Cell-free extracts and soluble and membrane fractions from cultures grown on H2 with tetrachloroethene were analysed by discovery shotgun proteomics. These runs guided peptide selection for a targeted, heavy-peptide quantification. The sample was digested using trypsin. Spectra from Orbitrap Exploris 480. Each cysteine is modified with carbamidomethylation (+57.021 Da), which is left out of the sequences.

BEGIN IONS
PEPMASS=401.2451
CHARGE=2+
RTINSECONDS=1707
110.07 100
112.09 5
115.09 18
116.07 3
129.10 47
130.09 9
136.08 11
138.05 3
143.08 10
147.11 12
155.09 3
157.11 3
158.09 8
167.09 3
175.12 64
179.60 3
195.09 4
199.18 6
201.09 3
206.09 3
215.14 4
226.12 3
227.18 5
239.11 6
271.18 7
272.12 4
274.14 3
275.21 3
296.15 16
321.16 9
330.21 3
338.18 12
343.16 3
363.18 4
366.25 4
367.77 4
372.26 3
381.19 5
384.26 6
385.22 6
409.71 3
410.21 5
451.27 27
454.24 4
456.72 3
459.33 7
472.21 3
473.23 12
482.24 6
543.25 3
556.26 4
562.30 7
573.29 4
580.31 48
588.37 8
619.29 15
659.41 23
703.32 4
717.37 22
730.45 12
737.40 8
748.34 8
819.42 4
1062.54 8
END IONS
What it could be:
- AAAEALKK [0.99]
Modified residues: none
Elemental formula: C35H64N10O11
Theoretical neutral mass: 800.4756 Da
Bonds covered: 6 of 7
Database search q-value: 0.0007
Annotated peaks: {"a(2)": 115.09, "y(1)-H2O": 129.10, "y(1)-NH3": 130.09, "b(2)": 143.08, "y(1)": 147.11, "y(2)": 275.21, "y(6)^2": 330.21, "b(4)": 343.16, "y(4)": 459.33, "y(5)": 588.37, "y(6)": 659.41, "y(7)": 730.45}
Probably mixed in: HKDTHEIYR (3+), giving y(1) 175.12, y(2) 338.18, b(3) 381.19, y(3) 451.27, b(4) 482.24, y(4) 580.31, b(5) 619.29, y(5) 717.37, b(6) 748.34